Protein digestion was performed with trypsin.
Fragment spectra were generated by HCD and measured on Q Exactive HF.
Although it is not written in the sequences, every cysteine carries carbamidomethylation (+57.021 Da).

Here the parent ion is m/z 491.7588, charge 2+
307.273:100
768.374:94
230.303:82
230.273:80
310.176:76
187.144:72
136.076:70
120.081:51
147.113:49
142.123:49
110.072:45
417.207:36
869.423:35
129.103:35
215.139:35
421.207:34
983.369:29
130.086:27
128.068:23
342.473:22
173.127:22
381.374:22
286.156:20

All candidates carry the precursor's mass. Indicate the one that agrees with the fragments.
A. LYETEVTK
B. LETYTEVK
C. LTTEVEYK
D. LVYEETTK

Select C (LTTEVEYK). Matched fragment ions of the b and y series: 2 for A, 2 for B, 5 for C and 2 for D.

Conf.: near certain, 98%
Interpreted peaks: 147.113 -> y(1) | 310.176 -> y(2) | 768.374 -> y(6) | 869.423 -> y(7) | 215.139 -> b(2) | 129.103 -> y(1)-18 | 130.086 -> y(1)-17 | 421.207 -> y(3)-18 | 187.144 -> a(2) | 136.076 -> imm. Y